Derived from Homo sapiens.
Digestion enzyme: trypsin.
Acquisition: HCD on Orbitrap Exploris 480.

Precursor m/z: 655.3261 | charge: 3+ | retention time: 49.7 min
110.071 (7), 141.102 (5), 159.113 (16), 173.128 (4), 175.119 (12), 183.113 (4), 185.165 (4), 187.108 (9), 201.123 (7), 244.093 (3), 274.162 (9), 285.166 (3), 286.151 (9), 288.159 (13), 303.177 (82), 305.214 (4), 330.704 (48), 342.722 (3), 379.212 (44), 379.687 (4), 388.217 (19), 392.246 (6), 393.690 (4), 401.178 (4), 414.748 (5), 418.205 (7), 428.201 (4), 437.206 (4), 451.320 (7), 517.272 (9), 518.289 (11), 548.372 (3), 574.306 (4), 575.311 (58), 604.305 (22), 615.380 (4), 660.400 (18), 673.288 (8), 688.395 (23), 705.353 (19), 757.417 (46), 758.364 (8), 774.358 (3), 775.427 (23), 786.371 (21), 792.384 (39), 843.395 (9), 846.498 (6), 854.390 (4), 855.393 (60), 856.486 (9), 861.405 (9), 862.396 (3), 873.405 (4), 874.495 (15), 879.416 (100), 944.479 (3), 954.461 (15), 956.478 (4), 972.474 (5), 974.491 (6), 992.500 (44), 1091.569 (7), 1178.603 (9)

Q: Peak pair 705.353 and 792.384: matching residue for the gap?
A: gap=87.031; residue=serine (S); residue mass=87.032

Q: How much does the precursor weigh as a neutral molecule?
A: 1962.956 Da, i.e. (m/z − 1.00728) × 3.

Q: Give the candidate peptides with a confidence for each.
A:
1) (tmtpro)-SGS(ph)GISVISSTSVDQR (high)

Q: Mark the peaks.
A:
175.12	y1
303.18	y2
418.21	y3
517.27	y4
604.31	y5
705.35	y6
792.38	y7
879.42	y8
992.50	y9
1091.57	y10
1178.60	y11
392.25	b1
673.29	b4
786.37	b5
873.41	b6
972.47	b7
285.17	y2-H2O
286.15	y2-NH3
401.18	y3-NH3
861.41	y8-H2O
862.40	y8-NH3
974.49	y9-H2O
518.29	b3-H3PO4
575.31	b4-H3PO4
688.40	b5-H3PO4
775.43	b6-H3PO4
855.39	b6-H2O
874.50	b7-H3PO4
954.46	b7-H2O
944.48	a7
159.11	int(SV-CO)
173.13	int(IS-CO)
183.11	int(IS-H2O)
187.11	int(SV)
201.12	int(IS)
244.09	int(DQ)
305.21	whole tag

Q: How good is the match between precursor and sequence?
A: -1.0 ppm, based on a calculated m/z of 655.3267.

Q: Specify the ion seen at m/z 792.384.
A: m/z 792.384 represents y7, namely the last 7 residues (STSVDQR), charge 1+.

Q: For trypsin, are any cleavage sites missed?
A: Missed cleavages: none.

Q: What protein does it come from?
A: Intersectin-1 (ITSN1, Q15811), residues 313 to 328.